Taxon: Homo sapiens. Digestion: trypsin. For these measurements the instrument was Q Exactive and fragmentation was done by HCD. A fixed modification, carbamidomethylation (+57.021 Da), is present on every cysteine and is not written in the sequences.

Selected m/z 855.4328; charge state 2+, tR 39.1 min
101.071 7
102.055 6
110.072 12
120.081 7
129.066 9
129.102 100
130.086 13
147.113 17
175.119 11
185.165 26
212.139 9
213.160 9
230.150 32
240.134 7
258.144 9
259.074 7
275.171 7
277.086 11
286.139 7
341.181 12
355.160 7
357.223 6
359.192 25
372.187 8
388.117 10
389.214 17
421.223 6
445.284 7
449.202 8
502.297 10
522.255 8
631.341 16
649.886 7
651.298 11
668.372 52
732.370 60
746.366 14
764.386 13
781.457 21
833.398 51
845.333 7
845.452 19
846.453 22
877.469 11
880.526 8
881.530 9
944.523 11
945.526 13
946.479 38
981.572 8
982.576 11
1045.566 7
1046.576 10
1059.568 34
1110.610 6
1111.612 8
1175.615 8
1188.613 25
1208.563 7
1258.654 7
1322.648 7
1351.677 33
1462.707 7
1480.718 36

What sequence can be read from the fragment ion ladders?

In neutral form, the 2+ precursor at m/z 855.4328 has a mass of 1708.851 Da.

y ladder from the C-terminus, baseline water + proton = 19.018:
y1 147.113: +128.095 = K
y2 275.171: +128.058 = Q
y3 389.214: +114.043 = N
y4 502.297: +113.083 = L/I
y5 631.341: +129.044 = E
y6 746.366: +115.025 = D
y7 833.398: +87.032 = S
y8 946.479: +113.081 = L/I
y9 1059.568: +113.089 = L/I
y10 1188.613: +129.045 = E
y11 1351.677: +163.064 = Y
y12 1480.718: +129.041 = E
From the final y ion to the full peptide (MH+): 229.14 = a gap (could be K + T, in either order)

b ladder (N-terminus first), start = proton (1.007):
b2 230.150: +229.143 = a gap (could be K + T, in either order)
b3 359.192: +129.042 = E
b4 522.255: +163.063 = Y
b5 651.298: +129.043 = E
b6 764.386: +113.088 = L/I
b7 877.469: +113.083 = L/I
b ion 1208.563: +331.094 = residues not identified by this step

These steps get as far as [gap 229.143]EYELLSDELNQK, leaving the gaps open. Each L may be isoleucine.

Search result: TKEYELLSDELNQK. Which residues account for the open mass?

- TK: calculated 229.143, observed 229.143
Total: 1708.852 Da calculated, 1708.851 Da from the precursor.

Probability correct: 99%
Fragment matches:
* 147.113 = y1 +K
* 275.171 = y2 +Q
* 389.214 = y3 +N
* 502.297 = y4 +L
* 631.341 = y5 +E
* 746.366 = y6 +D
* 833.398 = y7 +S
* 946.479 = y8 +L
* 1059.568 = y9 +L
* 1188.613 = y10 +E
* 1351.677 = y11 +Y
* 1480.718 = y12 +E
* 230.150 = b2 +TK
* 359.192 = b3 +E
* 522.255 = b4 +Y
* 651.298 = b5 +E
* 764.386 = b6 +L
* 877.469 = b7 +L
* 1208.563 = b10 +SDE
* 129.102 = y1-H2O
* 130.086 = y1-NH3
* 258.144 = y2-NH3
* 372.187 = y3-NH3
* 1462.707 = y12-H2O
* 212.139 = b2-H2O
* 341.181 = b3-H2O
* 101.071 = Imm-Q
* 102.055 = Imm-E
Probably co-isolated: GAEEM[Oxidation]ETVIPVDVM[Oxidation]R (2+), giving b2 129.066, y1 175.119, y3 421.223, y6 732.370, y7 845.452, y8 944.523, y9 1045.566